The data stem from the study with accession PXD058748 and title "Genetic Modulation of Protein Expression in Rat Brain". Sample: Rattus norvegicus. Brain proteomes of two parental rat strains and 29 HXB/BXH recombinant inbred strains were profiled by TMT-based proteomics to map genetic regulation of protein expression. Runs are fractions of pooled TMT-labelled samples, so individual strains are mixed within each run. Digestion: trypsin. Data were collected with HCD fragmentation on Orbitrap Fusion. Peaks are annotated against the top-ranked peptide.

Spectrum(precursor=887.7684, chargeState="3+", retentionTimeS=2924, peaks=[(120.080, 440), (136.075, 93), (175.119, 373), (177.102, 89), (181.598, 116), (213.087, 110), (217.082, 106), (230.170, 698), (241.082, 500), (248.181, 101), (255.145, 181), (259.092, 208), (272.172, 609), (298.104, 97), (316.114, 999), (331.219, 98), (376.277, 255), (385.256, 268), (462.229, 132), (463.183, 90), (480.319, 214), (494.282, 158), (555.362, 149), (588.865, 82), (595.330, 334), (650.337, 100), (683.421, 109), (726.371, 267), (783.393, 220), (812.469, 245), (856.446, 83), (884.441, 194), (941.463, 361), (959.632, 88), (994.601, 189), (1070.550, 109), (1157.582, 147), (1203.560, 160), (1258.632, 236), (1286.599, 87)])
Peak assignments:
  175.119 y1 +R
  272.172 y2 +P
  385.256 y3 +I
  555.362 y5 +GI
  683.421 y6 +Q
  812.469 y7 +E
  1070.550 y9 +EE
  1157.582 y10 +S
  1258.632 y11 +T
  331.219 b1 +[TMT6plex]-T
  494.282 b2 +Y
  595.330 b3 +T
  726.371 b4 +M
  783.393 b5 +G
  884.441 b6 +T
  941.463 b7 +G
  1203.560 b9 +FD
  255.145 y2-NH3
  1286.599 b10-H2O
  856.446 a6
  217.082 int(DT)
  241.082 int(EE-H2O)
  259.092 int(EE)
  120.080 Imm-F
  136.075 Imm-Y
  230.170 cleaved tag
Leading candidate: [TMT6plex]-TYTMGTGFDTVTSEEEQGIIPR (0.99)
Chemical formula: C112[13C]4H182N27[15N]O41S; Precursor error: -0.3 ppm; Matched intensity: 71%; Bond coverage: 17 of 21; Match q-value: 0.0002; Protein match: Kinesin-like protein KIF21B (Kif21b, F1M5N7); Stretches of unproven order: F8-D9, T10-V11, G18-I19